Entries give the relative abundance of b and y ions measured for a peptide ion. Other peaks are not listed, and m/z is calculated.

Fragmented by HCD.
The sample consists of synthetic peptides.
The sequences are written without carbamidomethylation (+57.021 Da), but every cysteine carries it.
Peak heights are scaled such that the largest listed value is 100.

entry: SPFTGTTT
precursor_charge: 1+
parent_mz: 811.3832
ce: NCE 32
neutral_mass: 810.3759
mass_to_charge: [185.092, 221.113, 332.160, 433.208, 480.230, 490.230, 591.277, 724.351]
i: [100, 26, 89, 75, 24, 51, 48, 21]
label: ["b2", "y2", "b3", "b4", "y5", "b5", "b6", "y7"]

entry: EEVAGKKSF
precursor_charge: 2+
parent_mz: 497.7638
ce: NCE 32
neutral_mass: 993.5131
mass_to_charge: [166.086, 253.118, 259.092, 319.187, 358.161, 368.721, 381.213, 415.224, 433.243, 509.308, 566.330, 637.367, 736.435, 829.441]
i: [27, 17, 100, 20, 16, 34, 43, 21, 12, 13, 58, 99, 53, 7]
label: ["y1", "y2", "b2", "y6^2", "b3", "y7^2", "y3", "b8^2", "y8^2", "y4", "y5", "y6", "y7", "b8"]

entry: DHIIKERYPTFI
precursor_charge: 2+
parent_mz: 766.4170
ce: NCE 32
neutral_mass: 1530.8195
mass_to_charge: [132.102, 253.093, 279.170, 366.177, 477.271, 479.261, 528.285, 627.336, 640.374, 700.870, 708.904, 736.399, 796.435, 892.500, 925.478, 1053.573, 1055.563, 1166.657, 1279.741]
i: [2, 100, 5, 52, 3, 7, 2, 4, 3, 6, 14, 2, 6, 2, 12, 26, 2, 34, 13]
label: ["y1", "b2", "y2", "b3", "y4", "b4", "b8^2", "b10^2", "y10^2", "b11^2", "y11^2", "b6", "y6", "b7", "y7", "y8", "b8", "y9", "y10"]

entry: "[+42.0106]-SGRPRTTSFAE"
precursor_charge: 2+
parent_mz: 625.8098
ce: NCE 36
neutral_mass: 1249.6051
mass_to_charge: [148.060, 219.098, 298.667, 343.172, 349.191, 366.166, 399.714, 440.225, 443.230, 516.765, 532.778, 552.283, 561.289, 811.394, 908.447, 1032.522]
i: [50, 44, 13, 41, 4, 4, 6, 2, 14, 25, 2, 28, 100, 2, 55, 2]
label: ["y1", "y2", "b5^2", "b3", "b6^2", "y3", "b7^2", "b4", "b8^2", "b9^2", "y9^2", "b10^2", "y10^2", "y7", "y8", "b9"]

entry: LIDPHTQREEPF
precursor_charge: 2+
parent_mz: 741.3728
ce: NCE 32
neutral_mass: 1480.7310
mass_to_charge: [166.086, 227.175, 263.139, 342.202, 392.182, 522.249, 570.775, 576.314, 610.307, 628.289, 658.833, 677.325, 684.831, 805.384, 906.432, 1043.490, 1090.564, 1140.543, 1219.607, 1255.570]
i: [2, 10, 51, 10, 2, 39, 100, 2, 8, 10, 4, 10, 2, 10, 37, 13, 1, 36, 10, 10]
label: ["y1", "b2", "y2", "b3", "y3", "y8^2", "y9^2", "b5", "b10^2", "y10^2", "b11^2", "y5", "y11^2", "y6", "y7", "y8", "b9", "y9", "b10", "y10"]

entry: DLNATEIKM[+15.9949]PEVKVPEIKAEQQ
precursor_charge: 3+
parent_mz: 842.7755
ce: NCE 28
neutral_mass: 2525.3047
mass_to_charge: [147.076, 229.118, 275.135, 343.161, 414.198, 471.748, 515.246, 757.373, 792.919, 821.429, 885.468, 942.019, 942.489, 962.508, 1006.540, 1032.503, 1041.557, 1057.064, 1092.583, 1126.596, 1149.604, 1169.652]
i: [77, 32, 9, 14, 14, 14, 5, 9, 50, 41, 14, 14, 100, 9, 14, 9, 18, 23, 14, 9, 9, 9]
label: ["y1", "b2", "y2", "b3", "b4", "y8^2", "b5", "b7", "b14^2", "y14^2", "b8", "y16^2", "y8", "b17^2", "y17^2", "b9", "y9", "y18^2", "y19^2", "b20^2", "y20^2", "y10"]

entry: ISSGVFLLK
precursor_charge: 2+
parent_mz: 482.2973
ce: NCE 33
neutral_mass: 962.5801
mass_to_charge: [147.113, 201.123, 260.197, 373.281, 520.349, 591.314, 619.418, 676.439, 704.398, 763.471, 850.503]
i: [24, 25, 18, 17, 19, 12, 3, 16, 5, 61, 100]
label: ["y1", "b2", "y2", "y3", "y4", "b6", "y5", "y6", "b7", "y7", "y8"]

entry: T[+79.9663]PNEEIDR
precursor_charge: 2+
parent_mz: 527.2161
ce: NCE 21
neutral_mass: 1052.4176
mass_to_charge: [175.119, 279.074, 290.146, 388.183, 403.230, 436.709, 522.160, 532.273, 651.202, 661.315, 775.358, 872.411, 879.313]
i: [30, 33, 23, 22, 24, 100, 9, 36, 5, 70, 71, 84, 5]
label: ["y1", "b2", "y2", "y6^2", "y3", "y7^2", "b4", "y4", "b5", "y5", "y6", "y7", "b7"]

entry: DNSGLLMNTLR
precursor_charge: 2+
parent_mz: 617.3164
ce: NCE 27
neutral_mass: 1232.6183
mass_to_charge: [175.119, 230.077, 288.203, 317.109, 374.131, 374.213, 389.251, 487.215, 503.294, 600.299, 634.334, 747.418, 860.502, 917.524, 1004.556]
i: [7, 29, 5, 9, 12, 3, 6, 12, 28, 6, 76, 100, 22, 41, 37]
label: ["y1", "b2", "y2", "b3", "b4", "y6^2", "y3", "b5", "y4", "b6", "y5", "y6", "y7", "y8", "y9"]